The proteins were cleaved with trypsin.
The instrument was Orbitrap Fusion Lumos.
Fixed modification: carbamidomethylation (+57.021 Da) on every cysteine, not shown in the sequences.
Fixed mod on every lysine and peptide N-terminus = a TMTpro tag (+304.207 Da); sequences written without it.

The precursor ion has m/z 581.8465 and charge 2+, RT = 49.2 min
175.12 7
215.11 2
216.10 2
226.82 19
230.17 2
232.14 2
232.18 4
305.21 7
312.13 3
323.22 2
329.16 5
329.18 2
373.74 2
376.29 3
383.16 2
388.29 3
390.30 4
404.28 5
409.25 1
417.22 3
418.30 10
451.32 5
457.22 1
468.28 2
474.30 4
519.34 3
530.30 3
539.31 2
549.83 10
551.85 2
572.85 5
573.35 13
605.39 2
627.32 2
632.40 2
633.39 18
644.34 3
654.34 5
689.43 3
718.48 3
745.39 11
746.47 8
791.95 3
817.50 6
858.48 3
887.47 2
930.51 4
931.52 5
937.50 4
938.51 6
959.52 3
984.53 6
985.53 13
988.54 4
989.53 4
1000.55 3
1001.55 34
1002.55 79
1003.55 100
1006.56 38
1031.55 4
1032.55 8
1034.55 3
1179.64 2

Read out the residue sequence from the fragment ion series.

Neutral mass 1161.678 Da (precursor m/z 581.8465, 2+).

y fragments, read from the C-terminus, starting with one water and one proton (19.018):
y1 175.12: +156.10 = R
y2 232.14: +57.02 = G
y4 417.22: +185.08 = perhaps A + N, or G + Q (order unknown)
y5 530.30: +113.08 = L/I
y6 644.34: +114.04 = N
y7 745.39: +101.05 = T
Subtract the last y ion from the whole peptide (MH+): 417.30 = L/I with the terminal +304.21

b series, reading in from the N-terminus, initial value a proton (1.007):
b1 418.30: +417.29 = L/I with the terminal +304.21
b2 519.34: +101.04 = T
b3 633.39: +114.05 = N
b4 746.47: +113.08 = L/I
b5 817.50: +71.03 = A
Subtract the last b ion from the whole peptide (MH+, less water): 327.18 = unidentified residues

Joining the ladders at b 817.50 and y 232.14: 114.05 = N

Peptide: ITNLANGR | calculated mass: 1161.679 Da. Telling L from I takes more than these masses.

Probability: 0.99
Fragment annotation: y1 at 175.12; y2-NH3 at 215.11; y2 at 232.14; intact tag at 305.21; y3-NH3 at 329.16; a1 at 390.30; y4 at 417.22; b1 at 418.30; b2 at 519.34; y5 at 530.30; a3 at 605.39; y6-NH3 at 627.32; b3 at 633.39; y6 at 644.34; a4 at 718.48; y7 at 745.39; b4 at 746.47; b5 at 817.50